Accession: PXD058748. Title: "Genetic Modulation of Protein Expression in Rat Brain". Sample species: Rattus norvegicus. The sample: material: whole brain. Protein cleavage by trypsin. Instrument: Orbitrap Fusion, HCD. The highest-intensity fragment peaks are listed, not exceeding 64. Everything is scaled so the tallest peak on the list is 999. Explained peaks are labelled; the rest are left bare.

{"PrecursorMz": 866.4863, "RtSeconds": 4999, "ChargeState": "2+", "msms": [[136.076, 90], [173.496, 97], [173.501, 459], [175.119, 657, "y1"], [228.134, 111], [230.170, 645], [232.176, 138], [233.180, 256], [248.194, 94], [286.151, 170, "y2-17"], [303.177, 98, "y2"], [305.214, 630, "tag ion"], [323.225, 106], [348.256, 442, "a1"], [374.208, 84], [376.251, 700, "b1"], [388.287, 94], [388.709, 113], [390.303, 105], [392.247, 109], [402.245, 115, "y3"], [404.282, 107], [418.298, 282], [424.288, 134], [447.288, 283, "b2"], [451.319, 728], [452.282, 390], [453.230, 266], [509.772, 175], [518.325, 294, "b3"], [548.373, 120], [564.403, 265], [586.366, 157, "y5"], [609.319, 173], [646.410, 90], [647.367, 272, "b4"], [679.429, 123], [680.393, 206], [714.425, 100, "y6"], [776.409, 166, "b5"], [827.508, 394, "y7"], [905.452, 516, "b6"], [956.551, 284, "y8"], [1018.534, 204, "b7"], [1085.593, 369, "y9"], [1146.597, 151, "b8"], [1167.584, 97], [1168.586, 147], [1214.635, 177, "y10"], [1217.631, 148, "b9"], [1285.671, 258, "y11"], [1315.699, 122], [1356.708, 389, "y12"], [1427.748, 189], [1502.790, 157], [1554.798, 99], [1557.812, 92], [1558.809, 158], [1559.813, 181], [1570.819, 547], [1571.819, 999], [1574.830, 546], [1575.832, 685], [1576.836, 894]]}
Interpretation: [TMTpro]-AAAEEELQALVQR, 0.90
Formula: C68[13C]7H127N19[15N]2O25
Mass error: +5.4 ppm
Backbone bonds with an ion: 12 of 12
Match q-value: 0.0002
Organism: Rattus norvegicus
Neutral mass: 1730.958 Da